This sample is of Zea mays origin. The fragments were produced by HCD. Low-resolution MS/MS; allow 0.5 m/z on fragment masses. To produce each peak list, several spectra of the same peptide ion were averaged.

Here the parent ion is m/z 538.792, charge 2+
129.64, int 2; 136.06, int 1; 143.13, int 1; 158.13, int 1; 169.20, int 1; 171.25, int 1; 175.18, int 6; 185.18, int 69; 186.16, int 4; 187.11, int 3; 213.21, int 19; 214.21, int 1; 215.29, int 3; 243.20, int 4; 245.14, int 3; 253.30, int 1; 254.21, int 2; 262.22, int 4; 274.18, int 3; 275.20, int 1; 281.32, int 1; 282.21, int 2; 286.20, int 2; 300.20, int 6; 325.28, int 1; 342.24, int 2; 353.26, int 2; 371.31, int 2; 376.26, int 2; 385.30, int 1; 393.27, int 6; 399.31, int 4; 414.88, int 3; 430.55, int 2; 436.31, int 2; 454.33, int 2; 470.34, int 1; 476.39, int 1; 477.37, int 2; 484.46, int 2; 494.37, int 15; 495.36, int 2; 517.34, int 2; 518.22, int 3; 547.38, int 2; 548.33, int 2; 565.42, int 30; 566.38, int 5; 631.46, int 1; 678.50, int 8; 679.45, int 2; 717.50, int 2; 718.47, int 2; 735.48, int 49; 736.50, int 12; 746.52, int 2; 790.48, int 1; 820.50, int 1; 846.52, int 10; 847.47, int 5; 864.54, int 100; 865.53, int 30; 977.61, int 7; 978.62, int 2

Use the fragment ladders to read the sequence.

For precursor m/z 538.792 and charge 2+: neutral mass 1075.569 Da.

From a start of water plus a proton (19.018), the y ions read from the C-terminal end:
y1 175.18: +156.16 = R
y2 262.22: +87.04 = S
y3 393.27: +131.05 = M
y4 494.37: +101.10 = T
y5 565.42: +71.05 = A
y6 678.50: +113.08 = L/I
y7 735.48: +56.98 = G
y8 864.54: +129.06 = E
y9 977.61: +113.07 = L/I
From the last y ion to the intact peptide (MH+): 98.97 = V

b series, N-terminal end first, starting from the mass of a proton (1.007):
b2 213.21: +212.20 = possibly D + P, or L/I + V (order not shown)
b? 399.31: +186.10 = possibly W, or A + D, or E + G, or S + V (order not shown)

The matching sequence is VIEGLATMSR, which has a calculated mass of 1075.570 Da. The masses do not tell L from I, so that choice is not read from the ladders.

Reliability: secure
What each peak is: [(864.54, "y8"), (185.18, "a2"), (735.48, "y7"), (865.53, "y8 isotope"), (565.42, "y5"), (213.21, "b2"), (494.37, "y4"), (736.50, "y7 isotope"), (846.52, "y8-H2O"), (678.50, "y6"), (977.61, "y9"), (175.18, "y1"), (393.27, "y3"), (566.38, "y5 isotope"), (399.31, "b4"), (262.22, "y2"), (274.18, "y5-H2O++"), (245.14, "y2-NH3"), (495.36, "y4 isotope"), (371.31, "a4"), (547.38, "y5-H2O"), (978.62, "y9 isotope"), (679.45, "y6 isotope")]